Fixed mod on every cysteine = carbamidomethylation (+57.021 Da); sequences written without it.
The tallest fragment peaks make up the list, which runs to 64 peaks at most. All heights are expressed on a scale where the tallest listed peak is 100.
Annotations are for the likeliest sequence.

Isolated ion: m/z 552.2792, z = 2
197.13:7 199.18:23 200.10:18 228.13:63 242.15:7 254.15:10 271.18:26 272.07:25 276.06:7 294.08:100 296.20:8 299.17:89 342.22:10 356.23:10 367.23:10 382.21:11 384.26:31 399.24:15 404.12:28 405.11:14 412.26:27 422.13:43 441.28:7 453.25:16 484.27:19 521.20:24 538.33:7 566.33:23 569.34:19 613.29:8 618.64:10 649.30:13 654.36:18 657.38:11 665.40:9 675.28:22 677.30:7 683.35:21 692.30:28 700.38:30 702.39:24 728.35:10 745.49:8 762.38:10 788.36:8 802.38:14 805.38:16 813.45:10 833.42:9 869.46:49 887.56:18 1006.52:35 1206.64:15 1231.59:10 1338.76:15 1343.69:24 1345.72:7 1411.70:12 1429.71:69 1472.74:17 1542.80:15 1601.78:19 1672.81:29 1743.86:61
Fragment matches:
294.08 y2
422.13 y3
521.20 y4
692.30 y5
805.38 y6
228.13 b3
299.17 b4
412.26 b5
276.06 y2-H2O
404.12 y3-H2O
405.11 y3-NH3
675.28 y5-NH3
788.36 y6-NH3
566.33 b6-NH3
665.40 b7-NH3
271.18 a4
384.26 a5
242.15 internal-GLA
356.23 internal-AIK[Carbamyl]
399.24 internal-K[Carbamyl]VQ
Potential peptides:
#1 GGLAIK[Carbamyl]VQCD | 90%
Mass error: -0.2 ppm; Bonds covered: 6 of 9; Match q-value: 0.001

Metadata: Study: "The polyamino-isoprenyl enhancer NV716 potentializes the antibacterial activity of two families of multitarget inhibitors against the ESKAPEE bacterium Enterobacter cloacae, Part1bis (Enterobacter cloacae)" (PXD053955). Species of origin: Enterobacter cloacae. Experimental condition: strain: ATCC 23355; material: cell lysate; extract: streptavidin enrichment of click-labelled proteins. Digestion of the proteins employed trypsin. Run on Q Exactive Plus. Where isotope peaks gave a fragment's charge, it was converted to its singly charged m/z.